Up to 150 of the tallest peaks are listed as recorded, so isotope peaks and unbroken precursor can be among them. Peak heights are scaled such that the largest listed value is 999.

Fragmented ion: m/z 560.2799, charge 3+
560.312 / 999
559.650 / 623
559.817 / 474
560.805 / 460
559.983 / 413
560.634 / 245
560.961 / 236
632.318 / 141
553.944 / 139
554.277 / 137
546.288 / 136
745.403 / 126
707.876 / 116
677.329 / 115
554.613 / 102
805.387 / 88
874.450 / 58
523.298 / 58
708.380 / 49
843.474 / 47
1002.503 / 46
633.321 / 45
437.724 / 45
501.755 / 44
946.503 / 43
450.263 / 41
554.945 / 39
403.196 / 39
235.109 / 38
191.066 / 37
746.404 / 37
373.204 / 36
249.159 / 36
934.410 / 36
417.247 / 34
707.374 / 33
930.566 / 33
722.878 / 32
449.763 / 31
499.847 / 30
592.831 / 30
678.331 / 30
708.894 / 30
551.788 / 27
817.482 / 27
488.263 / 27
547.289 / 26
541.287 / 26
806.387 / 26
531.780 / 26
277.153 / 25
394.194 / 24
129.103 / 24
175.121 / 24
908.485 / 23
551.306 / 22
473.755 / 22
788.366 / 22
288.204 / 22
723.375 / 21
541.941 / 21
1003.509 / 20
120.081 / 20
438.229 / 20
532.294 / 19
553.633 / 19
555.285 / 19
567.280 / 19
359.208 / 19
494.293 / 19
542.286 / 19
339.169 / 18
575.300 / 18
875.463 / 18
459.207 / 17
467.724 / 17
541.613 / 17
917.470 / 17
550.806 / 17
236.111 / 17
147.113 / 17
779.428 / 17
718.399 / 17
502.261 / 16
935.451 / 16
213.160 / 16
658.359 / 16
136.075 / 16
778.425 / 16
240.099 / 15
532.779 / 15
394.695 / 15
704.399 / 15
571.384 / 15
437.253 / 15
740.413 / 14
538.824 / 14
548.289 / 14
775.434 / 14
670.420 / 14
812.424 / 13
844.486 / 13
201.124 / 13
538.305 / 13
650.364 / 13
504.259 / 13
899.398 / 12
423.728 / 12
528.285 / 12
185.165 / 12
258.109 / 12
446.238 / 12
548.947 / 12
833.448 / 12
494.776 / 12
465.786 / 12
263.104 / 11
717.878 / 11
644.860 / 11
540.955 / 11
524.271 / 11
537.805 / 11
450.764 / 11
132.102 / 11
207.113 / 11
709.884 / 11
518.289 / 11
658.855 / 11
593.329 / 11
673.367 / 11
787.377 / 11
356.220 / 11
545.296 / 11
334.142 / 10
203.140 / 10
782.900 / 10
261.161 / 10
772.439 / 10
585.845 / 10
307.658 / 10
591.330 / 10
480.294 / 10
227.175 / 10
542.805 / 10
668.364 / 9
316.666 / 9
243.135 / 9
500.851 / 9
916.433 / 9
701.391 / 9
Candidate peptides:
#1 RSLMSGLEQMEELR	0.99
Formula: C68H119N21O24S2; Calculated monoisotopic mass: 1677.8178 Da; Backbone bonds with an ion: 10 of 13
What each peak is: 175.121: y1 | 288.204: y2 | 417.247: y3 | 546.288: y4 | 677.329: y5 | 339.169: y5++ | 805.387: y6 | 403.196: y6++ | 467.724: y7++ | 488.263: b4 | 575.300: b5 | 632.318: b6 | 316.666: b6++ | 745.403: b7 | 373.204: b7++ | 874.450: b8 | 437.724: b8++ | 1002.503: b9 | 501.755: b9++ | 567.280: b10++ | 528.285: y4-H2O | 787.377: y6-H2O | 788.366: y6-NH3 | 394.194: y6-H2O++ | 916.433: y7-H2O | 459.207: y7-NH3++ | 307.658: b6-H2O++ | 394.695: y6-H2O++ isotope | 438.229: b8++ isotope | 502.261: b9++ isotope | 547.289: y4 isotope | 548.289: y4 2nd isotope | 633.321: b6 isotope | 678.331: y5 isotope | 746.404: b7 isotope | 806.387: y6 isotope | 1003.509: b9 isotope

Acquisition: Experimental condition: run type: standard. Fragmentation method: HCD. Material: synthetic peptides.